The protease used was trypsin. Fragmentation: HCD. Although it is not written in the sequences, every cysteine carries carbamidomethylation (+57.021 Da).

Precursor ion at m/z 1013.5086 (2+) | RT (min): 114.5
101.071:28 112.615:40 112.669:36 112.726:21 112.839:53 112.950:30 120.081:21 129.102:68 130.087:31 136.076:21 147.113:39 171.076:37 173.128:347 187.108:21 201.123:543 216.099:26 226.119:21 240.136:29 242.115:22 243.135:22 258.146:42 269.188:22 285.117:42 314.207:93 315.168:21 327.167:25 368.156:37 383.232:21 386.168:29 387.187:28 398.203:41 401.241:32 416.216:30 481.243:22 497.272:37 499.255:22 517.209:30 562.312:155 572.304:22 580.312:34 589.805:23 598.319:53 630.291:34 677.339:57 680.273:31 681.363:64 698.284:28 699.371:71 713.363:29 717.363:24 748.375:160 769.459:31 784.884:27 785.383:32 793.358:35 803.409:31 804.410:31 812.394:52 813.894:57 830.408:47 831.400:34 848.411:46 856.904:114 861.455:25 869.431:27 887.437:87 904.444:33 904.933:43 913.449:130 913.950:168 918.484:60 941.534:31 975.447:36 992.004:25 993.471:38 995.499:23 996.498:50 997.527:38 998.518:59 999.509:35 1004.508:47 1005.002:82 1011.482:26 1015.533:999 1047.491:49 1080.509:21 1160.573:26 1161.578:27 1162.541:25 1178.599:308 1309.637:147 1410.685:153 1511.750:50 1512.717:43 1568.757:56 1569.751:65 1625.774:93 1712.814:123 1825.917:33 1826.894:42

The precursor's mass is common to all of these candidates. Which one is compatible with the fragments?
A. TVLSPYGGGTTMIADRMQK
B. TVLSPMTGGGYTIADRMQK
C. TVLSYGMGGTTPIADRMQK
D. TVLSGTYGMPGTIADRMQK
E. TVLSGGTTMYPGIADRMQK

E, i.e. TVLSGGTTMYPGIADRMQK. Match counts for b and y ions: 13 for A, 13 for B, 13 for C, 15 for D and 22 for E.

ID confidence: 99%
Assigned peaks:
m/z 101.071: immonium Q
m/z 129.102: y1-H2O
m/z 130.087: y1-NH3
m/z 136.076: immonium Y
m/z 147.113: y1
m/z 173.128: a2
m/z 201.123: b2
m/z 216.099: int GGT
m/z 258.146: y2-NH3
m/z 314.207: b3
m/z 315.168: int LSGG
m/z 383.232: b4-H2O
m/z 401.241: b4
m/z 497.272: b6-H2O
m/z 562.312: y4
m/z 589.805: y10 2+
m/z 598.319: b7-H2O
m/z 677.339: y5
m/z 699.371: b8-H2O
m/z 748.375: y6
m/z 784.884: y14 2+
m/z 785.383: y14 2+ isotope
m/z 830.408: b9-H2O
m/z 848.411: b9
m/z 856.904: y16 2+
m/z 861.455: y7
m/z 904.444: y17-H2O 2+
m/z 904.933: y17-NH3 2+
m/z 913.449: y17 2+
m/z 913.950: y17 2+ isotope
m/z 918.484: y8
m/z 993.471: b10-H2O
m/z 997.527: y9-H2O
m/z 998.518: y9-NH3
m/z 1004.508: prec-H2O 2+
m/z 1005.002: prec-NH3 2+
m/z 1011.482: b10
m/z 1015.533: y9
m/z 1161.578: y10-NH3
m/z 1178.599: y10
m/z 1309.637: y11
m/z 1410.685: y12
m/z 1568.757: y14
m/z 1569.751: y14 isotope
m/z 1625.774: y15
m/z 1712.814: y16